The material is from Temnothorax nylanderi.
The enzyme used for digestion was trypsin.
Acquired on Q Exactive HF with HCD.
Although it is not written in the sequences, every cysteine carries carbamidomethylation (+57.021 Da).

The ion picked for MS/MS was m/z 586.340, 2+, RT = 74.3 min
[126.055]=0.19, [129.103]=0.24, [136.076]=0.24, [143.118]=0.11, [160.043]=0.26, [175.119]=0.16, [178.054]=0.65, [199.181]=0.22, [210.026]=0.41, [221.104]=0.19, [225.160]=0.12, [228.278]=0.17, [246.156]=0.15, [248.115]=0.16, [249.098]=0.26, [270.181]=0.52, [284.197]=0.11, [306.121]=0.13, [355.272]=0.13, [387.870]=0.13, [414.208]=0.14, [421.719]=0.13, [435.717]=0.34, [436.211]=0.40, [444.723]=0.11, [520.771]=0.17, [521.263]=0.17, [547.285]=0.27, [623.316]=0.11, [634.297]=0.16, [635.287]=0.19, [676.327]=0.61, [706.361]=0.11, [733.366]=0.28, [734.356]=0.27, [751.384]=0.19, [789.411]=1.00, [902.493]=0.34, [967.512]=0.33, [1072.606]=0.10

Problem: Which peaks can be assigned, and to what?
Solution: y_1 +R (175.119), y_2 +A (246.156), y_5 +TAE (547.285), y_6 +E (676.327), y_7 +L (789.411), y_8 +I (902.493), y_10 +GL (1072.606), b_3 +VGL (270.181), a_2 (129.103), GLI internal (284.197)

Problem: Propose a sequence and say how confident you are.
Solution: VGLILETAEAR [confident, 99%]